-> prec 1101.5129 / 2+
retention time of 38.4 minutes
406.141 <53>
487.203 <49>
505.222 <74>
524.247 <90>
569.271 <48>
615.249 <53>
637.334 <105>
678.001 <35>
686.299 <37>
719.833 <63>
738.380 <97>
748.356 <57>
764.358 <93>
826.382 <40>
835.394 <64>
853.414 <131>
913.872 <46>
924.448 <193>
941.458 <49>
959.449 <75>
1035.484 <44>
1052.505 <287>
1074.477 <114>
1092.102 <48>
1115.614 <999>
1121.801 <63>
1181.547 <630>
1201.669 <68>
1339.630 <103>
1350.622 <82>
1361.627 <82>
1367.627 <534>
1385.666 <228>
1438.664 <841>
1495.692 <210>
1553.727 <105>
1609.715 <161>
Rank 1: DAVTHLTDAQEWAGGGSM[+15.9949]VGAL 99%
PTMs: oxidation on M18
Chemical formula: C93H144N26O34S
Monoisotopic mass: 2201.0059 Da
Error: +2.4 ppm
Matched intensity: 63%
Bond coverage: 11 of 21
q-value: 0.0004
Termini: one end was not made by the enzyme
Peak annotations:
524.247  b5
637.334  b6
719.833  b13++
738.380  b7
748.356  b14++
764.358  y9
835.394  y10
853.414  b8
913.872  b18-NH3++
924.448  b9
1035.484  b10-NH3
1052.505  b10
1181.547  b11
1339.630  a12
1350.622  b12-NH3
1367.627  b12
1438.664  b13
1495.692  b14
1609.715  b16

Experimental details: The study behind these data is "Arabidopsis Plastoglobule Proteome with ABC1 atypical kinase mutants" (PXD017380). Sampled organism(s): Arabidopsis thaliana. Experimental condition: strain: Col-0; time: 2.5 weeks growth; medium: soil, 16 hour photoperiod. The proteins underwent trypsin digestion. Instrument of acquisition: Q Exactive.